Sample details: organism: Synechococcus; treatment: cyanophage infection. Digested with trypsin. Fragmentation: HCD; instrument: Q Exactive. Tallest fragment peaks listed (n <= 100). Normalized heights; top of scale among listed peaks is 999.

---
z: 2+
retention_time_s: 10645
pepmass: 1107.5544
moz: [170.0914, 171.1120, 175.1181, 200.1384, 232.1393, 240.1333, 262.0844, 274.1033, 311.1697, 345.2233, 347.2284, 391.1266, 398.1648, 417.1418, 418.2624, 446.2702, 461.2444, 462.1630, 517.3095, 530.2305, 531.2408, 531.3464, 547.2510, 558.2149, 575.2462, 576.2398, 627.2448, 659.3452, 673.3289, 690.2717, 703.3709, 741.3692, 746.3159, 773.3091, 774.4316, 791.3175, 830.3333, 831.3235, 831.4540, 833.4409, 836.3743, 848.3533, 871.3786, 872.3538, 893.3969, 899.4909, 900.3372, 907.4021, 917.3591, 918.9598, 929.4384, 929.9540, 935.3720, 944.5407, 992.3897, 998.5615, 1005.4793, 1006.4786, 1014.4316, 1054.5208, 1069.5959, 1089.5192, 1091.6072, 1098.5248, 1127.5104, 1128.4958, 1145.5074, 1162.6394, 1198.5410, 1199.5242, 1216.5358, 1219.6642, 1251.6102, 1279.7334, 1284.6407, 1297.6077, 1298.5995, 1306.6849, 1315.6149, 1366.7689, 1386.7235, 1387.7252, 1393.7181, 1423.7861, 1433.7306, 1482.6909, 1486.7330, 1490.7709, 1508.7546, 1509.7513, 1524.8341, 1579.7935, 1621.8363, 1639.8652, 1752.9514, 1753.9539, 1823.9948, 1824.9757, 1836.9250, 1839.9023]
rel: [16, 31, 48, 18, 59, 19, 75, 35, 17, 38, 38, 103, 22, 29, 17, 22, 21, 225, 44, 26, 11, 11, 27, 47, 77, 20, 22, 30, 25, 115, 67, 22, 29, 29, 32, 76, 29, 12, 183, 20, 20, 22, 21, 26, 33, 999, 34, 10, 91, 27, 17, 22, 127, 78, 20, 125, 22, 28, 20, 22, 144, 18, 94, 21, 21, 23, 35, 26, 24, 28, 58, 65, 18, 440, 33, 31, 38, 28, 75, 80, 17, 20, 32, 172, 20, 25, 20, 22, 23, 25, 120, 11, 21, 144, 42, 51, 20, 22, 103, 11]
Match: [Carbamidomethyl]-GM[Oxidation]EALDTGSPIAVPVGEATLGR
Match confidence: fair, 70%
Observed mass: 2213.094 Da
Peak labels: y1 +R 175.1181 | y2 +G 232.1393 | y3 +L 345.2233 | y4 +T 446.2702 | y5 +A 517.3095 | y7 +GE 703.3709 | y9 +PV 899.4909 | y10 +V 998.5615 | y11 +A 1069.5959 | y13 +PI 1279.7334 | y14 +S 1366.7689 | y15 +G 1423.7861 | y16 +T 1524.8341 | y17 +D 1639.8652 | y18 +L 1752.9514 | y19 +A 1823.9948 | b2 +[Carbamidomethyl]-GM[Oxidation] 262.0844 | b3 +E 391.1266 | b4 +A 462.1630 | b5 +L 575.2462 | b6 +D 690.2717 | b7 +T 791.3175 | b9 +GS 935.3720 | b11 +PI 1145.5074 | b12 +A 1216.5358 | b13 +V 1315.6149 | y17-H2O 1621.8363 | b4-CH4SO 398.1648 | b7-H2O 773.3091 | b8-H2O 830.3333 | b9-CH4SO 871.3786 | b9-H2O 917.3591 | b12-H2O 1198.5410 | b13-CH4SO 1251.6102 | b13-H2O 1297.6077 | a5 547.2510 | int. AV 171.1120 | int. DTG 274.1033 | y18 isotope 1753.9539